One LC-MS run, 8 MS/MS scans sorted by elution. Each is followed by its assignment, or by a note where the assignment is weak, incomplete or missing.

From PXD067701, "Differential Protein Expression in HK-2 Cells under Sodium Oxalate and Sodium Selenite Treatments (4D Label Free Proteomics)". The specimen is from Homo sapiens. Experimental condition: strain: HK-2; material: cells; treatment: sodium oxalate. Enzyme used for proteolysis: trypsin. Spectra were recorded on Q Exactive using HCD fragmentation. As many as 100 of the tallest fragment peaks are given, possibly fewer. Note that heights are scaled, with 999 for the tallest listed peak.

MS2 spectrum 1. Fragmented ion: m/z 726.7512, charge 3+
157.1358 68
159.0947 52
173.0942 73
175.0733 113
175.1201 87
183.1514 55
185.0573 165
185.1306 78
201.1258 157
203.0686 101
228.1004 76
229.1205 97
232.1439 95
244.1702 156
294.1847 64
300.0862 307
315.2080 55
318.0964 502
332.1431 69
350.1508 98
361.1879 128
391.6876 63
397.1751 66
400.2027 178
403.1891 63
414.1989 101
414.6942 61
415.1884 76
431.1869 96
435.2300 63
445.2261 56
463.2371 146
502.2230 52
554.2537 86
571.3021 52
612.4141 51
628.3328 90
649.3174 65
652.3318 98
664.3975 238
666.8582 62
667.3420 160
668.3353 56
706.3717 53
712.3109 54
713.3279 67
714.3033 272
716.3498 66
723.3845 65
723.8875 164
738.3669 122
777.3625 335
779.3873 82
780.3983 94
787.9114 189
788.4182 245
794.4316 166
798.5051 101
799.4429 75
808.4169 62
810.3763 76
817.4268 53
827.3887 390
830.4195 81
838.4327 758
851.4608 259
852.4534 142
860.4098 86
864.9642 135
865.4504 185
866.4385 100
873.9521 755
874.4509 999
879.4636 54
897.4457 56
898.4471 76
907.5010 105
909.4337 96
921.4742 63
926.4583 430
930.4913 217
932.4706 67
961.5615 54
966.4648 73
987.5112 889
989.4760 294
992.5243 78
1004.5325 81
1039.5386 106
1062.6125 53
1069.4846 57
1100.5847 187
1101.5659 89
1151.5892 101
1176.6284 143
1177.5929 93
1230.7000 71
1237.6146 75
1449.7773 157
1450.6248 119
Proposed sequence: IAPSHTMIPPATYSVALLAPK
Assignment confidence: 0.90
Calculated mass: 2177.1918 Da; Precursor mass error: +18.3 ppm; Explained intensity: 10%; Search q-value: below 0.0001; From protein: Biorientation of chromosomes in cell division protein 1-like 1 (BOD1L1, Q8NFC6); Precursor neutral mass: 2177.232 Da
Marked peaks: 157.1358 a2; 185.1306 b2; 244.1702 y2; 315.2080 y3; 612.4141 y6; 664.3975 y13++; 738.3669 b7; 798.5051 y8; 851.4608 b8; 930.4913 b9-H2O; 961.5615 y9; 1062.6125 y10; 1230.7000 y12

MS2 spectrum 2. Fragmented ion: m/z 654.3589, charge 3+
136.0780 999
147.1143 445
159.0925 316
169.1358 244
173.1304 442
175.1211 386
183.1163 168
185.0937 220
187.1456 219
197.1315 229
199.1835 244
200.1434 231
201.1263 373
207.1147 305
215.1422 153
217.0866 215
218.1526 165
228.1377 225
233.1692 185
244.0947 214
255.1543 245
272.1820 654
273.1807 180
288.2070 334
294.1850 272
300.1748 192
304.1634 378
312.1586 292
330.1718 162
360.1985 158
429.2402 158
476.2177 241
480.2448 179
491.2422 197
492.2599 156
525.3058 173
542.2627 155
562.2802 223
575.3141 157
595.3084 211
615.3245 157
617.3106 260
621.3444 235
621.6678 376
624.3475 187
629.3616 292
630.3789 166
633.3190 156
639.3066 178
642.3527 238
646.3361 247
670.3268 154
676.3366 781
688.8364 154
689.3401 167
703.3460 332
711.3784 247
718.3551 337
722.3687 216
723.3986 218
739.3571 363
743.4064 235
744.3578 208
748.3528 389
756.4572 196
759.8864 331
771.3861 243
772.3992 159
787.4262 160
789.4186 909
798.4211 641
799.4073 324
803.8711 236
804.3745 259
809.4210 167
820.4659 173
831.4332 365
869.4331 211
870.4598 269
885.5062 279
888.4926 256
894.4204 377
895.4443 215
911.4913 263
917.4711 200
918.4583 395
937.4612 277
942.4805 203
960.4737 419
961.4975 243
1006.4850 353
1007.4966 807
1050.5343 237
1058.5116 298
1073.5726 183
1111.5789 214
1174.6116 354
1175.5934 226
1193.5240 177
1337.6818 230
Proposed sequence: VPSINLYTIELTHGEFK
Assignment confidence: 0.99
Calculated mass: 1960.0306 Da; Precursor mass error: +12.4 ppm; Explained intensity: 19%; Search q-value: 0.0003; From protein: Phospholipase D1 (PLD1, Q13393); Precursor neutral mass: 1960.055 Da
Marked peaks: 136.0780 Imm-Y; 147.1143 y1; 169.1358 a2; 197.1315 b2; 294.1850 y2; 480.2448 y4; 617.3106 y5; 718.3551 y6; 787.4262 b7; 831.4332 y7; 870.4598 b8-H2O; 888.4926 b8; 942.4805 y8-H2O; 960.4737 y8; 1073.5726 y9; 1174.6116 y10; 1337.6818 y11

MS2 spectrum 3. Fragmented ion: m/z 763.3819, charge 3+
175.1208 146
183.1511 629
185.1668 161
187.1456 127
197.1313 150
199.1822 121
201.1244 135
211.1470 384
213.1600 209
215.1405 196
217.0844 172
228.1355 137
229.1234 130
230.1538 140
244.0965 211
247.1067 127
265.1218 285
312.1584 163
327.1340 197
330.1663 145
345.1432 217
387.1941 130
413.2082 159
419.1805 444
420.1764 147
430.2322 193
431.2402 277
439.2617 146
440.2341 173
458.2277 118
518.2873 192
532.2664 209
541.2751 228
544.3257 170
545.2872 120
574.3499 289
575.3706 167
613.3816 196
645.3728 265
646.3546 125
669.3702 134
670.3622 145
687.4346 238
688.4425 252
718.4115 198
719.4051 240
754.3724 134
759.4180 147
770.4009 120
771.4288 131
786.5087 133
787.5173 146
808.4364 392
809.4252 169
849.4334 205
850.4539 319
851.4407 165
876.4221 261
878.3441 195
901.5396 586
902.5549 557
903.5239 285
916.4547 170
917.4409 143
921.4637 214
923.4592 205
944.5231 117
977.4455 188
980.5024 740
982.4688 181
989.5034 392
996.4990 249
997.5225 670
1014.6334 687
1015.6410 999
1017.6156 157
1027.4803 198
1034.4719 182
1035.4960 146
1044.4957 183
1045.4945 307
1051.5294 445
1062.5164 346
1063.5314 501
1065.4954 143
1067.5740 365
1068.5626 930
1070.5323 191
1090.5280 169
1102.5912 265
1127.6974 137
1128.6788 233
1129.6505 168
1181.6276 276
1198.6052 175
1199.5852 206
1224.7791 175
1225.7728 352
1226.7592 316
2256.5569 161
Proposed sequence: SSDESC(cam)LVVLFAGDYTIANAR
Assignment confidence: 0.90
Calculated mass: 2287.0791 Da; Precursor mass error: +19.6 ppm; Explained intensity: 13%; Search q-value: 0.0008; From protein: Protein XRP2 (RP2, O75695); Precursor neutral mass: 2287.124 Da
Marked peaks: 175.1208 y1; 431.2402 y4; 544.3257 y5; 645.3728 y6; 808.4364 y7; 923.4592 y8; 977.4455 b9; 980.5024 y9; 1051.5294 y10; 1090.5280 b10; 1198.6052 y11

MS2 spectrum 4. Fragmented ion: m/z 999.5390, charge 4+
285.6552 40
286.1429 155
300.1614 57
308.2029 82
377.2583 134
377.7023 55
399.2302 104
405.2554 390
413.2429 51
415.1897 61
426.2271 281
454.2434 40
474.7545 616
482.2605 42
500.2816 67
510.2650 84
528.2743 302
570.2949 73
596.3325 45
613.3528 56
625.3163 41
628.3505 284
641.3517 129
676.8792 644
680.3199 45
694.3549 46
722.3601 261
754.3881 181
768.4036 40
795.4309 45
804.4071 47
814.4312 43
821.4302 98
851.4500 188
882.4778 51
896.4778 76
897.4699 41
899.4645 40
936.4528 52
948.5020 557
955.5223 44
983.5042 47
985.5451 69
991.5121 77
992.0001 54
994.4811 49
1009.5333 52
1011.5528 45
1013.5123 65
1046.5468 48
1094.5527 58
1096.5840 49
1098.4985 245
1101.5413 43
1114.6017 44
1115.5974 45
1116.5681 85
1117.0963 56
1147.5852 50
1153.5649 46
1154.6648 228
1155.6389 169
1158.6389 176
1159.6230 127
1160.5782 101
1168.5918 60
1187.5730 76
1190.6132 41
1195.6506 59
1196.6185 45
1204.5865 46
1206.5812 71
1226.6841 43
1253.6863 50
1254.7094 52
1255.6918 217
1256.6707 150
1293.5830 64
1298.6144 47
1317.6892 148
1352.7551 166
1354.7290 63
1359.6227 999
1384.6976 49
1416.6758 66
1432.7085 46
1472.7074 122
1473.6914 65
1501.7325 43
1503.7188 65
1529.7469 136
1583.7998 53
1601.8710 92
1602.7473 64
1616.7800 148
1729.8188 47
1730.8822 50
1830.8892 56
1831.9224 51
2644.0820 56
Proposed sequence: LEVSVDGLTLSPDPEERPGAEGAPLLPPPLPPPSPPGSGR
Assignment confidence: 0.60
Precursor neutral mass: 3994.127 Da
Marked peaks: 285.6552 y6++; 286.1429 int(DGL); 308.2029 int(LPP); 377.7023 y8++; 399.2302 int(TLSP); 405.2554 int(LPPP); 426.2271 y9++; 474.7545 y10++; 570.2949 y6; 625.3163 b6-H2O; 628.3505 y13++; 676.8792 y14++; 754.3881 y8; 795.4309 b8-H2O; 851.4500 y9; 896.4778 b9-H2O; 948.5020 y10; 1096.5840 b11-H2O; 1114.6017 b11; 1115.5974 b11 isotope; 1116.5681 b22-NH3++; 1158.6389 y12; 1160.5782 b23++; 1255.6918 y13; 1256.6707 b25-H2O++; 1352.7551 y14

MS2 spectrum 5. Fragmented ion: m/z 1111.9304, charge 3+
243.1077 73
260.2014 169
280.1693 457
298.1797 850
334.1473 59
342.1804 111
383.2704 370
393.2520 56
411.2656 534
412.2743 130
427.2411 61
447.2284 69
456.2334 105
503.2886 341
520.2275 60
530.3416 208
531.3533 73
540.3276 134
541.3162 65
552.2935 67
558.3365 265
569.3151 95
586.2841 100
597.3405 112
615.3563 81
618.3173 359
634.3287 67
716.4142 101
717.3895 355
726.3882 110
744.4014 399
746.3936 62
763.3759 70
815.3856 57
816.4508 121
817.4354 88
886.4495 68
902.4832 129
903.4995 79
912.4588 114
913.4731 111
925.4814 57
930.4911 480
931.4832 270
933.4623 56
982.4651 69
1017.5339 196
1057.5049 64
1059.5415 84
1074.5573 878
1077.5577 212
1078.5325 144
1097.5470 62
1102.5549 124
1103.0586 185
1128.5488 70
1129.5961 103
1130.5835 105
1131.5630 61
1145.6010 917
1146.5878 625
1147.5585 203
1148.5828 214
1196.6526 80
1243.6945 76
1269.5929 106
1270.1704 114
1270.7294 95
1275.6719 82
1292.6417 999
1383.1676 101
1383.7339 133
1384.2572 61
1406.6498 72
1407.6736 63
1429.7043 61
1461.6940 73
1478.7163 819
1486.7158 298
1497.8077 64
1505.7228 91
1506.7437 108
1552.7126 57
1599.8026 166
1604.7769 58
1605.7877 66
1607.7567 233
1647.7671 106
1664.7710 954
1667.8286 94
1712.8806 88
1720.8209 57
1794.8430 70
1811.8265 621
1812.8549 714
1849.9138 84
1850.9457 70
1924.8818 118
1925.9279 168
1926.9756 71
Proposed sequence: NVQNINLFVVDEVHLIGGENGPVLEVIC(cam)SR
Assignment confidence: 0.90
Calculated mass: 3332.7187 Da; Precursor mass error: +15.2 ppm; Explained intensity: 11%; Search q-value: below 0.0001; From protein: U5 small nuclear ribonucleoprotein 200 kDa helicase (SNRNP200, O75643); Precursor neutral mass: 3332.769 Da
Marked peaks: 342.1804 b3; 569.3151 b5; 634.3287 y5; 763.3759 y6; 925.4814 y17++; 1103.0586 b20++; 1129.5961 y10; 1131.5630 b21++; 1146.5878 y21++; 1429.7043 y13; 1486.7158 y14; 1599.8026 y15; 1604.7769 b14-NH3; 1605.7877 b14-NH3 isotope; 1712.8806 y16; 1849.9138 y17

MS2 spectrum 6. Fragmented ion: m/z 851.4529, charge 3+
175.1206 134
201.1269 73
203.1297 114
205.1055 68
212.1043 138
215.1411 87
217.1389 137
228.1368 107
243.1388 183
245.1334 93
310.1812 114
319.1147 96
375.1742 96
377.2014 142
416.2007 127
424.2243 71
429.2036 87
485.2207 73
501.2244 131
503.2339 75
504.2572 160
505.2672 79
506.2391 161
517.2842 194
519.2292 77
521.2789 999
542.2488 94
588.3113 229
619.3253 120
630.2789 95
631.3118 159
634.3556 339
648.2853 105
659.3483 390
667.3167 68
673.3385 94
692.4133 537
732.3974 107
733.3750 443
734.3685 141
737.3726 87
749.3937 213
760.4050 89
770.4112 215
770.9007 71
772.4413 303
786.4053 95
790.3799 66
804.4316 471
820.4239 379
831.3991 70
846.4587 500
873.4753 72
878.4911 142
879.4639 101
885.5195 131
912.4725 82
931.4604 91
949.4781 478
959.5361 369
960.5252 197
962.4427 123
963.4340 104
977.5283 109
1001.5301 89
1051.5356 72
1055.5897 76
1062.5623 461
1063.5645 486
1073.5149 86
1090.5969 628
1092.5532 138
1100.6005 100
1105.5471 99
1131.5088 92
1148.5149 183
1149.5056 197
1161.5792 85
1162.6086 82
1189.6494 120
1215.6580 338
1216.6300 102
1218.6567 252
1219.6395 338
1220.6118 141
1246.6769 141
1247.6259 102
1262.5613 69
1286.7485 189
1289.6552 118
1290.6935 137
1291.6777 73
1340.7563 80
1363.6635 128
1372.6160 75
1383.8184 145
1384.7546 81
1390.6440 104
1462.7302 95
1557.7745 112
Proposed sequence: VGGPPPEGLPGFNSGVMLLNLEAMR
Assignment confidence: 0.99
Calculated mass: 2551.2927 Da; Precursor mass error: +17.3 ppm; Explained intensity: 19%; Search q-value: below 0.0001; From protein: Xyloside xylosyltransferase 1 (XXYLT1, Q8NBI6); Precursor neutral mass: 2551.337 Da
Marked peaks: 175.1206 y1; 377.2014 y3; 505.2672 b6; 506.2391 y4; 619.3253 y5; 673.3385 b8-H2O; 733.3750 y6; 786.4053 b9-H2O; 804.4316 b9; 846.4587 y7; 959.5361 y8; 1105.5471 b12; 1161.5792 y22-NH3++; 1189.6494 y10; 1246.6769 y11; 1363.6635 b15; 1462.7302 b16
Likely interfering peptide: SAC(cam)SLESNLEGLAGVLEADLPNYK (3+), giving 424.2243 y3; 519.2292 b5; 634.3556 y5; 820.4239 y7

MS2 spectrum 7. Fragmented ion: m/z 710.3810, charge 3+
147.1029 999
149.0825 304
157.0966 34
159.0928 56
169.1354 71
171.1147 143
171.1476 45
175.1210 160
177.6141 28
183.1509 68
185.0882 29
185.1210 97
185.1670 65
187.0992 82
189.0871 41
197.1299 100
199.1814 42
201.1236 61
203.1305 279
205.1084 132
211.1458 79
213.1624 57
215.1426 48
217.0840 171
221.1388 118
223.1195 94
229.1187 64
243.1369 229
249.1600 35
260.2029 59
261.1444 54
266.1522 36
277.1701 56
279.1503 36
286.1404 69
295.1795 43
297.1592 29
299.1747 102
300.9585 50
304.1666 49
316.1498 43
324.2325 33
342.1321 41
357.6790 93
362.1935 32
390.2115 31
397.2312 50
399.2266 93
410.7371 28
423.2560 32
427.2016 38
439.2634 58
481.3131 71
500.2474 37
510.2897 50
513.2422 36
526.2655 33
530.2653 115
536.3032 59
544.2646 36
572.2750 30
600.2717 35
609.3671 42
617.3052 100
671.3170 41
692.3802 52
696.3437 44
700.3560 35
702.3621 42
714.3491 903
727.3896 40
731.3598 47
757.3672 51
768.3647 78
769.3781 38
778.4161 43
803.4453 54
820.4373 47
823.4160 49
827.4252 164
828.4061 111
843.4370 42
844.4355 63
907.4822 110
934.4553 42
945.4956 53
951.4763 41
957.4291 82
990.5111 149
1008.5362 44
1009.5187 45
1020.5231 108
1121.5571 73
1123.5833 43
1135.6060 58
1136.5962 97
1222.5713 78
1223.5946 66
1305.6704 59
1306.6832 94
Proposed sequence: GIQPLLDAVTMYLPSPEER
Assignment confidence: 0.90
Calculated mass: 2128.0874 Da; Precursor mass error: +15.8 ppm; Explained intensity: 23%; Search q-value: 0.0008; From protein: Ribosome-releasing factor 2, mitochondrial (GFM2, Q969S9); Precursor neutral mass: 2128.121 Da
Marked peaks: 171.1147 b2; 175.1210 y1; 286.1404 int(DAV); 299.1747 b3; 304.1666 y2; 324.2325 int(PLL); 357.6790 y6++; 399.2266 int(LDAV); 439.2634 int(PLLD); 513.2422 y4-NH3; 530.2653 y4; 600.2717 y5-NH3; 609.3671 int(PLLDAV); 696.3437 y6-H2O; 714.3491 y6

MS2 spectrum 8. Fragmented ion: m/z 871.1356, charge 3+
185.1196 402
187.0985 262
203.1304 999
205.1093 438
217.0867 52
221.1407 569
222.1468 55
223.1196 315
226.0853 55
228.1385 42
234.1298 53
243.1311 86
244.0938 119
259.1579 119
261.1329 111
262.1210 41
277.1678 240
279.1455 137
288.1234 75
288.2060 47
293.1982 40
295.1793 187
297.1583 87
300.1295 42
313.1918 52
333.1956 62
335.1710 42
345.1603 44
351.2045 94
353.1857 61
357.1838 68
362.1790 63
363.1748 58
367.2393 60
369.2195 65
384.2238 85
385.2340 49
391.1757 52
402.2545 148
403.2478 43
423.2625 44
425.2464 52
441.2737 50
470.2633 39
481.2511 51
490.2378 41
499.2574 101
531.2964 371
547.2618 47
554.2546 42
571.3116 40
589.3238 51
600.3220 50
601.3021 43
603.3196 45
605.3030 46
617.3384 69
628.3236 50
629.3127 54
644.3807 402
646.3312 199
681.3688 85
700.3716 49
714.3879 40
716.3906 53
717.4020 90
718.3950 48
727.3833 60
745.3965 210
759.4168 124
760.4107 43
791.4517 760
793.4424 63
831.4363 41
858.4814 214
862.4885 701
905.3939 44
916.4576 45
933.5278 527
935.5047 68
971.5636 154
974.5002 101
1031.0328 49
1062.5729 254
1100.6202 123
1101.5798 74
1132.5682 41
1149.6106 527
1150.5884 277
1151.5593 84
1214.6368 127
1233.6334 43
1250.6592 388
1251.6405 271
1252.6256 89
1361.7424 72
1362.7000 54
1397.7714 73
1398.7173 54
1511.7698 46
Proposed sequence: VGVQDFVLLENFTSEAAFIENLR
Assignment confidence: 0.99
Calculated mass: 2610.3330 Da; Precursor mass error: +19.9 ppm; Explained intensity: 45%; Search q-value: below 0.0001; From protein: Unconventional myosin-Ic (MYO1C, O00159); Precursor neutral mass: 2610.385 Da
Marked peaks: 217.0867 int(SE); 228.1385 int(VQ); 244.0938 int(QD); 262.1210 int(NF); 288.1234 int(SEA); 288.2060 y2; 357.1838 int(LEN); 384.2238 b4; 402.2545 y3; 470.2633 int(LLEN); 481.2511 b5-H2O; 490.2378 int(VQDF); 499.2574 b5; 531.2964 y4; 628.3236 b6-H2O; 644.3807 y5; 646.3312 b6; 717.4020 a7; 727.3833 b7-H2O; 745.3965 b7; 791.4517 y6; 858.4814 b8; 862.4885 y7; 933.5278 y8; 971.5636 b9; 1062.5729 y9; 1100.6202 b10; 1132.5682 y10-NH3; 1149.6106 y10; 1233.6334 y11-NH3; 1250.6592 y11; 1361.7424 b12; 1511.7698 y13